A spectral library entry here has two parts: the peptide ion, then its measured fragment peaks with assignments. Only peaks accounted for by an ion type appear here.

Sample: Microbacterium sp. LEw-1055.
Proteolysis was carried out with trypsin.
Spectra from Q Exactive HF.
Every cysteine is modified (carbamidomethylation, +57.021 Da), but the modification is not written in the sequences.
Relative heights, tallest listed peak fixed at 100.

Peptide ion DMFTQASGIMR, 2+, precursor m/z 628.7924
120.081	100	imm. F
175.119	28	y1
219.080	49	a2
247.074	34	b2
563.294	12	y5
634.334	14	y6
762.392	28	y7
863.438	28	y8
Probability: 0.99

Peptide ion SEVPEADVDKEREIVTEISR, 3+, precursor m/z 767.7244
158.093	1	y1-17
175.119	9	y1
189.087	44	a2
199.108	19	int(PE-28)
217.082	100	b2
227.102	15	int(PE)
298.140	6	b3-18
316.152	4	b3
375.234	9	y3
413.167	6	int(PEAD)
605.326	2	y5
680.387	2	y11^2
704.393	1	y6
787.430	1	y13^2
880.456	4	y15^2
993.505	7	y17^2
Probability: 0.99